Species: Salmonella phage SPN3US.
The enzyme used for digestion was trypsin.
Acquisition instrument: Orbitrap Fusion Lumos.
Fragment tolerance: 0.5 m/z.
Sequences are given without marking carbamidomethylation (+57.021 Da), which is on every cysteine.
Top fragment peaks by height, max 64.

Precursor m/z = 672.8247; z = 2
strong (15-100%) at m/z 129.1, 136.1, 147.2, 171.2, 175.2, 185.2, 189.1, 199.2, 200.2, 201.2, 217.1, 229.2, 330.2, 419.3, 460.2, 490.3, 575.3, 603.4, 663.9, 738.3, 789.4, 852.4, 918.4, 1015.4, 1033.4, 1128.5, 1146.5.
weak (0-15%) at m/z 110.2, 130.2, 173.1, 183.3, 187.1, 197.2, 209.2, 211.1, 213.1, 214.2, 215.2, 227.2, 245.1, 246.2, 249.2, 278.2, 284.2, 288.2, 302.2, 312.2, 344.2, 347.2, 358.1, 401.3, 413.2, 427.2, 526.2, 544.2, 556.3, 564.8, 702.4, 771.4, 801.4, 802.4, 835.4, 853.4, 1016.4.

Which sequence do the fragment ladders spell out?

At charge 2+, a precursor m/z of 672.8247 gives a neutral mass of 1343.635 Da.

The y ladder begins at 19.018 (water plus a proton) and is read from the C-terminus:
y1 175.2: +156.2 = R
y2 246.2: +71.0 = A
y3 347.2: +101.0 = T
y4 460.2: +113.0 = L/I
y5 575.3: +115.1 = D
y6 738.3: +163.0 = Y
y7 852.4: +114.1 = N
y8 1015.4: +163.0 = Y
y9 1128.5: +113.1 = L/I
End of the y ladder to MH+: 216.1 = a gap that could be D + T, or E + S

The b series is read from the N-terminus and starts from a proton (1.007):
b2 217.1: +216.1 = a gap that could be D + T, or E + S
b3 330.2: +113.1 = L/I

These steps get as far as <216.1>LYNYDLTAR, leaving the gaps open. I and L are not distinguished.

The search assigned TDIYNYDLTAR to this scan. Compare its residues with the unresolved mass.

216.1 = TD (calculated 216.075)
Whole peptide: calculated 1343.636 Da, measured 1343.635.

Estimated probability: 99%
Peaks accounted for: y1 +R = 175.2, y2 +A = 246.2, y3 +T = 347.2, y4 +L = 460.2, y5 +D = 575.3, y5^2+ = 288.2, y6 +Y = 738.3, y7 +N = 852.4, y8 +Y = 1015.4, y9 +I = 1128.5, y9^2+ = 564.8, b2 +TD = 217.1, b3 +I = 330.2, y2-NH3 = 229.2, y7-NH3 = 835.4, b3-H2O = 312.2, a2 = 189.1, a3 = 302.2, precursor-H2O^2+ = 663.9, immonium Y = 136.1, y7 isotope = 853.4, y8 isotope = 1016.4